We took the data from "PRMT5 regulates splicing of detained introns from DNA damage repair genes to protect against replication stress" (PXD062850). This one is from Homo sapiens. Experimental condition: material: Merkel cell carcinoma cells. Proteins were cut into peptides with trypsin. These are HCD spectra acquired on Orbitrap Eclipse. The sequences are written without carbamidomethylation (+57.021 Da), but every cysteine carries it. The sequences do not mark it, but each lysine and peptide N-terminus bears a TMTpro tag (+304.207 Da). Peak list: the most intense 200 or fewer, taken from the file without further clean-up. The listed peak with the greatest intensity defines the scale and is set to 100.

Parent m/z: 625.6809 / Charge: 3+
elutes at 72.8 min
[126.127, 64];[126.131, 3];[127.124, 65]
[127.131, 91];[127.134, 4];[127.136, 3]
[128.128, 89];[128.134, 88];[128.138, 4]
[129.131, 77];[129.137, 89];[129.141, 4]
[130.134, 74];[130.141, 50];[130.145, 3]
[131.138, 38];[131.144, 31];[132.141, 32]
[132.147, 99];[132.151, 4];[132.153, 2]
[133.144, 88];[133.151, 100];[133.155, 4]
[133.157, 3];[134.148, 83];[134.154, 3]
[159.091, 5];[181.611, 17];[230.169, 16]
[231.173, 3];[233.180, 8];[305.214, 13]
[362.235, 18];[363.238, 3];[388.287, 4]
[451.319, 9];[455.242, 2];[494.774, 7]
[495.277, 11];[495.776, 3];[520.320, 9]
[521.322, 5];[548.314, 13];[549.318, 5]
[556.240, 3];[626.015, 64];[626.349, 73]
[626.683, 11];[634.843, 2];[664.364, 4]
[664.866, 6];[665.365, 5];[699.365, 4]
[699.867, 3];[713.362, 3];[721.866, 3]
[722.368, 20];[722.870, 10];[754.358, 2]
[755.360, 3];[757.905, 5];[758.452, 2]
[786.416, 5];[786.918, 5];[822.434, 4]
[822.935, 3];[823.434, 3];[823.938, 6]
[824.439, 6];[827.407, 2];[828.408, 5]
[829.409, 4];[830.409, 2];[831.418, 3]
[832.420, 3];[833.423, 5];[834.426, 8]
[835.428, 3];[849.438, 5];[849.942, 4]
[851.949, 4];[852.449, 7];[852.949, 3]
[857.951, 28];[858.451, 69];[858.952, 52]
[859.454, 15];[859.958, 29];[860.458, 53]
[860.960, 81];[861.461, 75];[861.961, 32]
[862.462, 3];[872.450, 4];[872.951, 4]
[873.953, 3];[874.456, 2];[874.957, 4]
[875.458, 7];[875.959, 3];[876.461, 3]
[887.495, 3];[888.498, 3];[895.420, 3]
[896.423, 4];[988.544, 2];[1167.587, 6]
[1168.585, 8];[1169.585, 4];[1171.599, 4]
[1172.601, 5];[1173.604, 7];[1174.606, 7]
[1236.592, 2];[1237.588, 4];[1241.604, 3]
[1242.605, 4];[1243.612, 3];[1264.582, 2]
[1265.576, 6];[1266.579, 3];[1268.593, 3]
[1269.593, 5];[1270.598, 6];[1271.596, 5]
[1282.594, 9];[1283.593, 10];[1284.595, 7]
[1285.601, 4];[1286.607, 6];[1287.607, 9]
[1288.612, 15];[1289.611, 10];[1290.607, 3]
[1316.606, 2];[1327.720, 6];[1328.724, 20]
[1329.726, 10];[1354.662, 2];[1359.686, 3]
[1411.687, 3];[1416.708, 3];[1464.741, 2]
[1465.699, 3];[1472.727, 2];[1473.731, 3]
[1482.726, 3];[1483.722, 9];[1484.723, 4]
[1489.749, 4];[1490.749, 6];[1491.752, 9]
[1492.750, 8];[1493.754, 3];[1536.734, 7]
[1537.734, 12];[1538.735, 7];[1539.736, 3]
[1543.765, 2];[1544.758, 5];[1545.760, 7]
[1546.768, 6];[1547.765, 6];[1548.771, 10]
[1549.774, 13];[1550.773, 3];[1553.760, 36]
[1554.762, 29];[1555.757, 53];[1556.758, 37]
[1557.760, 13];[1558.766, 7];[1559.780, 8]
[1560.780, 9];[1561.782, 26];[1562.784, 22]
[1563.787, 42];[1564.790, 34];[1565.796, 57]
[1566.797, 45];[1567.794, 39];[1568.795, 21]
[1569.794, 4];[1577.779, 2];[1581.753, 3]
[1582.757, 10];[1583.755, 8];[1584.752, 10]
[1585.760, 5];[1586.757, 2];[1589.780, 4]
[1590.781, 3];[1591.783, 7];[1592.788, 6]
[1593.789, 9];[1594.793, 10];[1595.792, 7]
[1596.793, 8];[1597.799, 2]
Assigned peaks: no assignments
Proposed peptide: none found
Neutral mass: 1874.021 Da